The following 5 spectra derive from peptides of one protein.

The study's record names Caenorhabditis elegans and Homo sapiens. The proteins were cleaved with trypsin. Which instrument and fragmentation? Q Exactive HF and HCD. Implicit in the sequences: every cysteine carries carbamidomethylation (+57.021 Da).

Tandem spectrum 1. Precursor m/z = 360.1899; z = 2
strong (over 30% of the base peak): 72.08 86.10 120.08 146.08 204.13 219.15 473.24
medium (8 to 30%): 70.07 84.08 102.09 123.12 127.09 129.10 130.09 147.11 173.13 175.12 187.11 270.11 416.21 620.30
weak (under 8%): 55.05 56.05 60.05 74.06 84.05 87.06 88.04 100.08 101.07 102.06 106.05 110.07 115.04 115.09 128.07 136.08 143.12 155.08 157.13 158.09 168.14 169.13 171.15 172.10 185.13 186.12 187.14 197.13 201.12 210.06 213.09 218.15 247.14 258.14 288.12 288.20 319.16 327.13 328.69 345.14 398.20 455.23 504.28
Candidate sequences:
1) VFGPDGK	very strong, 99%
Ion assignments: 72.08 (imm. V), 120.08 (imm. F), 473.24 (y5), 219.15 (a2), 204.13 (y2), 147.11 (y1), 129.10 (y1-H2O), 620.30 (y6), 84.08 (imm. K-NH3), 70.07 (imm. P), 416.21 (y4), 130.09 (y1-NH3), 127.09 (int(GP-CO)), 270.11 (int(GPD)), 187.11 (y2-NH3), 155.08 (int(GP)), 213.09 (int(PD)), 319.16 (y3), 455.23 (y5-H2O), 186.12 (y2-H2O), 398.20 (y4-H2O), 327.13 (int(GPDG)), 88.04 (imm. D), 247.14 (b2)

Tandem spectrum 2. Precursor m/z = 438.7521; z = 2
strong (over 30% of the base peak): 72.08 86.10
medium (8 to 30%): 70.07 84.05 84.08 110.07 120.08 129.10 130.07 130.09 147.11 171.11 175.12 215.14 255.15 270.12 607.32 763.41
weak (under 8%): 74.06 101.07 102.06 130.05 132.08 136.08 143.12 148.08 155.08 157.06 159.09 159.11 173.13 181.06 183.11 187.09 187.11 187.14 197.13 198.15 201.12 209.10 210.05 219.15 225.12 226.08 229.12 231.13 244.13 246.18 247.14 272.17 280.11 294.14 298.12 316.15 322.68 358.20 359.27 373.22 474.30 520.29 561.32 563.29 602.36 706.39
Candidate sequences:
1) LGVSFTPR	very strong, 99%
Ion assignments: 86.10 (imm. L/I), 72.08 (imm. V), 607.32 (y5), 763.41 (y7), 171.11 (b2), 175.12 (y1), 255.15 (y2-NH3), 120.08 (imm. F), 70.07 (imm. P), 520.29 (y4), 272.17 (y2), 143.12 (a2), 706.39 (y6), 74.06 (imm. T), 187.11 (int(VS)), 373.22 (y3), 159.11 (int(VS-CO)), 244.13 (int(GVS))

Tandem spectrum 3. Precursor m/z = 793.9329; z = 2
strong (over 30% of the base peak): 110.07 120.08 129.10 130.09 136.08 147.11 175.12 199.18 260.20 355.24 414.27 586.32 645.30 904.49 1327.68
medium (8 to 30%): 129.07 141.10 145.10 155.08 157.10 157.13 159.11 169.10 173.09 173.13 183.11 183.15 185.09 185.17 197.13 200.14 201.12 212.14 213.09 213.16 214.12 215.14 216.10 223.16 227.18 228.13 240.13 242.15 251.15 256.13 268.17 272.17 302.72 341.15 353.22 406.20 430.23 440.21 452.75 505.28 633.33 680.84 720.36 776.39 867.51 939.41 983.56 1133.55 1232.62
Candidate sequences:
1) ILQVNDPREFDLK	very strong, 99%
Ion assignments: 904.49 (y7), 147.11 (y1), 129.10 (y1-H2O), 260.20 (y2), 199.18 (a2), 120.08 (imm. F), 130.09 (y1-NH3), 645.30 (int(PREFD)), 1327.68 (b11), 355.24 (b3), 227.18 (b2), 633.33 (y5-H2O), 452.75 (y7++), 1133.55 (y9), 1232.62 (y10), 680.84 (y11++)

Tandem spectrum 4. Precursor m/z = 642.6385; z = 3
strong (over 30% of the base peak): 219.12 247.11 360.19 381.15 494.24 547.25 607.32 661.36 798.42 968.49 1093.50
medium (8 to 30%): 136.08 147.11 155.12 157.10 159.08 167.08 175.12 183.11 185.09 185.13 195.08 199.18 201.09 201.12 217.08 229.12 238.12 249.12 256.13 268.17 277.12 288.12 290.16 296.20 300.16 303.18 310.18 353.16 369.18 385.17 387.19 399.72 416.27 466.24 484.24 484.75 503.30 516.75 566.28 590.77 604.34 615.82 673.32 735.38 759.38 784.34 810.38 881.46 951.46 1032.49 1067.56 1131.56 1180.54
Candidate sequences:
1) M[Oxidation]VILDGTSPGEHSFEYK	very strong, 99%
Ion assignments: 219.12 (a2), 360.19 (b3), 1093.50 (y9), 247.11 (b2), 547.25 (y9++), 310.18 (y2), 136.08 (imm. Y), 147.11 (y1), 296.20 (b3-CH4SO), 387.19 (int(LDGT)), 673.32 (y5), 183.11 (b2-CH4SO), 810.38 (y6), 590.77 (y10++), 1180.54 (y10)

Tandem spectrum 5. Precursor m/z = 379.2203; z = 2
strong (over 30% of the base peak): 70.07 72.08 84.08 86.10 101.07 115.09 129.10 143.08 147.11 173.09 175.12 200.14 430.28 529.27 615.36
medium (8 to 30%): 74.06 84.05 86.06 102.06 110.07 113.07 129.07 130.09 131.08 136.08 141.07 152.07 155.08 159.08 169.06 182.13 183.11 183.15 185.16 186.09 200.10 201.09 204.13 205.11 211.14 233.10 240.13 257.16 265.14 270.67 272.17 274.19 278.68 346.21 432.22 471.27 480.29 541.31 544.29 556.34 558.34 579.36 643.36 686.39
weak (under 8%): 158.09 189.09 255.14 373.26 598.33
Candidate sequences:
1) AAGQGVVR	very strong, 99%
Ion assignments: 115.09 (a2), 615.36 (y6), 143.08 (b2), 430.28 (y4), 175.12 (y1), 72.08 (imm. V), 101.07 (imm. Q), 84.05 (imm. Q-NH3), 200.10 (b3), 274.19 (y2), 257.16 (y2-NH3), 686.39 (y7), 558.34 (y5), 541.31 (y5-NH3), 158.09 (y1-NH3), 598.33 (y6-NH3), 373.26 (y3)

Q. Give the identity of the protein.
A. Calponin-homology (CH) domain-containing protein (fln-1, U4PBJ9, Caenorhabditis elegans).